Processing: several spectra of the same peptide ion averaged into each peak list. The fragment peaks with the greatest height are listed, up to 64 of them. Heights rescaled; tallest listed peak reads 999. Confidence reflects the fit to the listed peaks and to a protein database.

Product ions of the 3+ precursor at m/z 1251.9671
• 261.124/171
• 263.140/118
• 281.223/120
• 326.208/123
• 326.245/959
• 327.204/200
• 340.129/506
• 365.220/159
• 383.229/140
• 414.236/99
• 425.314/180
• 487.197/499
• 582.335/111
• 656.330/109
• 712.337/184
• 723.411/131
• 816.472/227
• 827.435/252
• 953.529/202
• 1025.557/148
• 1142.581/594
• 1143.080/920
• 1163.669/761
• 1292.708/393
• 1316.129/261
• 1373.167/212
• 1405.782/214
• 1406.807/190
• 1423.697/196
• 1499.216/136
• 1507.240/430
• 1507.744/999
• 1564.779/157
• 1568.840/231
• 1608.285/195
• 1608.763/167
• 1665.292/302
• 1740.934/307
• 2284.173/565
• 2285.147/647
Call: VILVNSN[Deamidated]PATIMTDPEMADATYIEPIHWEVVRK (confidence 0.85)
Chemical formula: C168H265N41O52S2 | Monoisotopic mass: 3752.8794 Da | Share of listed intensity explained: 77% | Stretches of unproven order: V1-L3, P8-I11, M12-D14, P15-D19, A20-T21, P25-I26, W28-K33
What each peak is: 816.47 y6+ | 953.53 y7+ | 1163.67 y9+ | 582.34 y9++ | 1292.71 y10+ | 1405.78 y11+ | 1568.84 y12+ | 1740.93 y14+ | 2284.17 y19+ | 1142.58 y19++ | 1316.13 y22++ | 1507.24 y26++ | 1564.78 y27++ | 1608.29 y28++ | 1665.29 y29++ | 326.25 b3+ | 425.31 b4+ | 723.41 b7-H2O+ | 327.20 internal LVN | 383.23 internal PATI | 414.24 internal LVNS | 1143.08 y19++ M+1 | 1406.81 y11+ M+1 | 1507.74 y26++ M+1 | 1608.76 y28++ M+1 | 2285.15 y19+ M+1

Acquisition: Source species: Escherichia coli. The technique used to fragment the peptides was HCD.